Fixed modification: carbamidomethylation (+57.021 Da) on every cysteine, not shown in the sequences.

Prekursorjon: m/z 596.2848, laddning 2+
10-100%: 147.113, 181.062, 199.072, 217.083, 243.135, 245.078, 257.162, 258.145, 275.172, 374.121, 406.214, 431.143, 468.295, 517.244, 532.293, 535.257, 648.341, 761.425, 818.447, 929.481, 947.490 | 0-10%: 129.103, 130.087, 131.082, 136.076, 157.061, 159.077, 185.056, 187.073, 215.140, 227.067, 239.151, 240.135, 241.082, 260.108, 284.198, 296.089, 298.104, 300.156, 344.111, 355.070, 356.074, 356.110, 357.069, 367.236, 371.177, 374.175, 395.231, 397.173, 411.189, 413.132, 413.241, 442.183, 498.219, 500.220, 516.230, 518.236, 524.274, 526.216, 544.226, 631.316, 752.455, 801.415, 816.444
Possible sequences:
1) DEEGLLEMQK	99%
Modifications: none | Mass error: +5.2 ppm | Matched intensity: 79% | Bonds covered: 8 of 9
Fragment annotation: 147.11 = y(1), 275.17 = y(2), 406.21 = y(3), 535.26 = y(4), 648.34 = y(5), 761.43 = y(6), 818.45 = y(7), 947.49 = y(8), 245.08 = b(2), 374.12 = b(3), 431.14 = b(4), 544.23 = b(5), 129.10 = y(1)-18, 130.09 = y(1)-17, 257.16 = y(2)-18, 258.15 = y(2)-17, 517.24 = y(4)-18, 631.32 = y(5)-17, 801.42 = y(7)-17, 929.48 = y(8)-18, 227.07 = b(2)-18, 356.11 = b(3)-18, 413.13 = b(4)-18, 526.22 = b(5)-18, 217.08 = a(2), 516.23 = a(5), 159.08 = EG-28 internal, 187.07 = EG internal, 215.14 = LE-28 internal, 243.14 = LE internal, 260.11 = MQ internal, 284.20 = GLL internal, 300.16 = EGL internal, 374.18 = LEM internal, 413.24 = EGLL internal

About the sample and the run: The sample comes from Homo sapiens. The digesting enzyme was trypsin. Method used for fragmentation: HCD.